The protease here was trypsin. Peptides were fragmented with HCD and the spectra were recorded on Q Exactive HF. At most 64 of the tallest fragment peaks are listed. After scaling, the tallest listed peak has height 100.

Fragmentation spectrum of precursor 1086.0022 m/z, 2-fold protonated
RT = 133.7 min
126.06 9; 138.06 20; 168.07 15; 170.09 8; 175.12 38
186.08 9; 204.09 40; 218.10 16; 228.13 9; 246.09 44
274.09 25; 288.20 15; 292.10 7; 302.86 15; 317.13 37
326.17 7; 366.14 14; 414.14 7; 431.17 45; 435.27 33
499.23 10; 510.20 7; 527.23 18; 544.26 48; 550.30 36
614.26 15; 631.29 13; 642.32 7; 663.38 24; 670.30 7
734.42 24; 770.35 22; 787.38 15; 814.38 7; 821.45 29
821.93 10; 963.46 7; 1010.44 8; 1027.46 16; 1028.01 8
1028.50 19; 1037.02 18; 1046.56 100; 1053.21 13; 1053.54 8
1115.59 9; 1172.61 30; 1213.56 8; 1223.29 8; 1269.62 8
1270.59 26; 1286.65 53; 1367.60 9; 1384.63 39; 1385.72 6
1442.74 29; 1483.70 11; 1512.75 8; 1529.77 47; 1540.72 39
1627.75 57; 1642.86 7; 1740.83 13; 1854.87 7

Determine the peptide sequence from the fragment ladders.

Taking the precursor at m/z 1086.0022 with its charge of 2+, we get a neutral mass of 2169.990 Da.

The y series goes from the C-terminus, and its starting value is water plus a proton (19.018):
y1 175.12: +156.10 = R
y2 288.20: +113.08 = L/I
y3 435.27: +147.07 = F
y4 550.30: +115.03 = D
y5 663.38: +113.08 = L/I
y6 734.42: +71.04 = A
y7 821.45: +87.03 = S
y9 1046.56: +225.11 = a gap (could be P + Q, in either order)
y10 1213.56: +167.00 = S(+79.97)
y11 1270.59: +57.03 = G
y12 1384.63: +114.04 = N
y13 1483.70: +99.07 = V
y14 1540.72: +57.02 = G
y15 1627.75: +87.03 = S
y16 1740.83: +113.08 = L/I
y17 1854.87: +114.04 = N
MH+ exceeds the last y ion by 316.13, corresponding to a gap (could be C(+57.02) + R, in either order)

b ladder from the N-terminus, baseline proton = 1.007:
b2 246.09: +245.08 = a gap (could be M + N, in either order)
b3 317.13: +71.04 = A
b4 431.17: +114.04 = N
b5 544.26: +113.09 = L/I
b6 631.29: +87.03 = S
b? 787.38: +156.09 = a gap (could be R, or G + V, in either order)

That gives [gap 245.08]ANLSGVNGS[Phospho][gap 225.11]SALDFLR; these steps do not settle the rest. Mass does not tell L from I, so L stands for either.

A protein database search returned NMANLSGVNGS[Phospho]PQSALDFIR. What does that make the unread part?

Gap 245.08 -> NM (245.083)
Gap 225.11 -> PQ (225.111)
Whole peptide: calculated 2169.988 Da, measured 2169.990.

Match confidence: confident
Identified fragments:
ion	m/z
y(1)	175.12
a(2)	218.10
NL internal	228.13
b(2)	246.09
y(2)	288.20
b(3)	317.13
b(4)-NH3	414.14
b(4)	431.17
y(3)	435.27
b(5)-NH3	527.23
b(5)	544.26
y(4)	550.30
b(6)-NH3	614.26
b(6)	631.29
y(5)	663.38
b(7)-H2O	670.30
y(6)	734.42
b(8)-NH3	770.35
b(8)	787.38
y(15)^2+	814.38
y(7)	821.45
y(16)-H3PO4^2+	821.93
y(18)^2+	963.46
b(11)-H3PO4	1027.46
precursor-H3PO4^2+	1037.02
y(9)	1046.56
y(10)-H3PO4	1115.59
y(11)-H3PO4	1172.61
y(10)	1213.56
y(11)	1270.59
y(12)-H3PO4	1286.65
y(12)-NH3	1367.60
y(12)	1384.63
y(13)-H3PO4	1385.72
y(14)-H3PO4	1442.74
y(13)	1483.70
y(15)-H3PO4	1529.77
y(14)	1540.72
y(15)	1627.75
y(16)-H3PO4	1642.86
y(16)	1740.83
y(17)	1854.87